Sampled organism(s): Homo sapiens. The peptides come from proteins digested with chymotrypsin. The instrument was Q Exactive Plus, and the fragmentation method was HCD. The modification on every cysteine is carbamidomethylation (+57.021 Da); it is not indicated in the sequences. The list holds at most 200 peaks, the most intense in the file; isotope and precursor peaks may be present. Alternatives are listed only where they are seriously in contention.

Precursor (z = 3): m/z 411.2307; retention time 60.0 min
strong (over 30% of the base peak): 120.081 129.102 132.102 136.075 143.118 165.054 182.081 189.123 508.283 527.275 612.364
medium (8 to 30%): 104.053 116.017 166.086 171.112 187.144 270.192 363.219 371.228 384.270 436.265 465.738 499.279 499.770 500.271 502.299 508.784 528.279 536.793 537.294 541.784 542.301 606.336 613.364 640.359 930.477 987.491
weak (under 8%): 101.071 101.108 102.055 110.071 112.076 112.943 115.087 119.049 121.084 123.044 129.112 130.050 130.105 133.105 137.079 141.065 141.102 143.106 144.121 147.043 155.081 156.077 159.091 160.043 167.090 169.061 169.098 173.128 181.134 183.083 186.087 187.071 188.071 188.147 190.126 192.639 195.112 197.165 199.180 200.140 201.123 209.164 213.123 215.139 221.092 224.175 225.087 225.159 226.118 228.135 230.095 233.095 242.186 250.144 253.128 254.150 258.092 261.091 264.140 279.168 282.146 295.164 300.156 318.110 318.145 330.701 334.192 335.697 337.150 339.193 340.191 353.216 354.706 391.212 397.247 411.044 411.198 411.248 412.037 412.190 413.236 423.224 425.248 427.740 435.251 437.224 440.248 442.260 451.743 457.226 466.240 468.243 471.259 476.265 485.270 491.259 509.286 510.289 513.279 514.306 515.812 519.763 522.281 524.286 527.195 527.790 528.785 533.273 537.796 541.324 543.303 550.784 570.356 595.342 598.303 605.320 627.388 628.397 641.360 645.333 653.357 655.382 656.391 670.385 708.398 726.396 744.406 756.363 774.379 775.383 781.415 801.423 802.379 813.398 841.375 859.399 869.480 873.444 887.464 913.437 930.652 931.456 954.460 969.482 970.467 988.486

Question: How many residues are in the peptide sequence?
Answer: It has 11 residues.

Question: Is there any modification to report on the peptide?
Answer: None.

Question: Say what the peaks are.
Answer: y_1 (132.10) | y_2 (189.12) | y_2-H2O (171.11) | immonium M (104.05) | b_3 (371.23) | b_8 (930.48) | b_8²⁺ (465.74) | b_10-H2O²⁺ (541.78) | y_2 M+1 (190.13) | b_4-NH3 (468.24) | b_4 (485.27) | b_2 (242.19) | y_1 M+1 (133.11) | b_8²⁺ M+1 (466.24) | b_3-H2O (353.22) | a_1 (101.11) | immonium E (102.06) | b_8-NH3²⁺ (457.23) | b_6 (744.41) | b_2-H2O (224.18) | b_2-NH3 (225.16) | b_7²⁺ (437.22) | internal-MEG (318.11) | internal-GIG (228.14) | b_7 (873.44) | b_10²⁺ (550.78) | b_6-H2O (726.40) | b_9-H2O²⁺ (513.28) | b_9²⁺ (522.28) | internal-EGI (300.16) | b_8-NH3 (913.44) | internal-EGI-H2O (282.15)

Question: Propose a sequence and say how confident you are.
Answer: KLENKMEGIGL
Confidence in the match: 90%

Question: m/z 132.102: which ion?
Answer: m/z 132.102 is identified as y_1, representing the last residue (L), charge 1+.

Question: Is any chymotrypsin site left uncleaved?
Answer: 1 left uncut: after L2.

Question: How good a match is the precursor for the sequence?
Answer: By calculation the m/z is 411.2287, which means an error of +4.9 ppm.

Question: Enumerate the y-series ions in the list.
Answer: y1 and y2.